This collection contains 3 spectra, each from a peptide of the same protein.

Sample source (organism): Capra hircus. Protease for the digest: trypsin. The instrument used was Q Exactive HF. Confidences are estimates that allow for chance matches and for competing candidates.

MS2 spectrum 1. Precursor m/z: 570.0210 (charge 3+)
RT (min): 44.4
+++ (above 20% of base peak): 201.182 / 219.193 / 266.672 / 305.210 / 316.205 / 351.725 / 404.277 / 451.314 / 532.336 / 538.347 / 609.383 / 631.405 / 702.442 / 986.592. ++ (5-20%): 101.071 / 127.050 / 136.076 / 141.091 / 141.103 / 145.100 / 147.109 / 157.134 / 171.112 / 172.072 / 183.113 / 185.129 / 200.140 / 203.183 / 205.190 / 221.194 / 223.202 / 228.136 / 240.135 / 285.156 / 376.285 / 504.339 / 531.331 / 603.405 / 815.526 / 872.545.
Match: [iTRAQ8plex]-VQVALGNIASK[iTRAQ8plex]
Conf.: high
Fragment ions: 532.34 [b2], 702.44 [b4], 631.41 [b3], 609.38 [y3], 404.28 [b1], 538.35 [y2], 986.59 [b7], 451.31 [y1], 305.21 [cleaved tag], 815.53 [b5], 872.55 [b6], 285.16 [internal LGN], 101.07 [imm(Q)], 172.07 [internal GN], 603.41 [a3], 157.13 [internal AL-CO], 376.29 [a1], 185.13 [internal AL], 171.11 [internal VA], 504.34 [a2]

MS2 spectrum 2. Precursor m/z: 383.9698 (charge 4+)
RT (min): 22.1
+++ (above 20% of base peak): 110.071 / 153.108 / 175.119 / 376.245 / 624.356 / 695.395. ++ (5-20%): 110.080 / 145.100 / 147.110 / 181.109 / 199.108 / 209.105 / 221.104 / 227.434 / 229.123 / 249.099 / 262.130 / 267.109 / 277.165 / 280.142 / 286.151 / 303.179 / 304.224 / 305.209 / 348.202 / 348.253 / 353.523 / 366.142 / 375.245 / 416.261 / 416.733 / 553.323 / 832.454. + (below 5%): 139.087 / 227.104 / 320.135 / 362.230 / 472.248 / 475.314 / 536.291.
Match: [iTRAQ8plex]-AVPEHAAHLQR
Conf.: high
Fragment ions: 110.07 [imm(H)], 376.25 [b1], 695.40 [y6], 624.36 [y5], 175.12 [y1], 209.11 [internal HA], 416.73 [y7 2+], 416.26 [y3], 553.32 [y4], 249.10 [internal EH-H2O], 267.11 [internal EH], 199.11 [internal PE-CO], 280.14 [internal HAA], 181.11 [internal HA-CO], 832.45 [y7], 277.17 [y4 2+], 348.20 [y6 2+], 348.25 [a1], 286.15 [y2-NH3], 303.18 [y2], 353.52 [y9 3+], 475.31 [b2], 227.10 [internal PE], 536.29 [y4-NH3], 472.25 [y8-H2O 2+]

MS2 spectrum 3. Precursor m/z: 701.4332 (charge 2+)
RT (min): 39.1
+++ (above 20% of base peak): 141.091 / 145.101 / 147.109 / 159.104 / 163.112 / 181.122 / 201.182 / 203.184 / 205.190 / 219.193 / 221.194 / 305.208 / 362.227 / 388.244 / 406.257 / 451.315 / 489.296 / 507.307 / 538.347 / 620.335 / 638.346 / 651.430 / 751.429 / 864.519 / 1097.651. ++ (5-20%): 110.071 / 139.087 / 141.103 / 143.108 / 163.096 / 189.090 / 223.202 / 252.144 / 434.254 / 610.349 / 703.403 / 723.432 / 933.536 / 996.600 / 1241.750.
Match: [iTRAQ8plex]-TTMLLSK[iTRAQ8plex]
Conf.: high
Fragment ions: 751.43 [b4], 638.35 [b3], 451.32 [y1], 538.35 [y2], 620.34 [b3-H2O], 507.31 [b2], 305.21 [cleaved tag], 864.52 [b5], 406.26 [b1], 651.43 [y3], 489.30 [b2-H2O], 610.35 [a3], 723.43 [a4], 996.60 [y6], 933.54 [b6-H2O]

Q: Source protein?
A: Dynactin subunit 3 (DCTN3, A0A452ENA9).

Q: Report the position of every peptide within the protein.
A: VQVALGNIASK (40-50), AVPEHAAHLQR (118-128), TTMLLSK (157-163).

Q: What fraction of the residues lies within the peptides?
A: 29 of 186 residues; coverage 16%.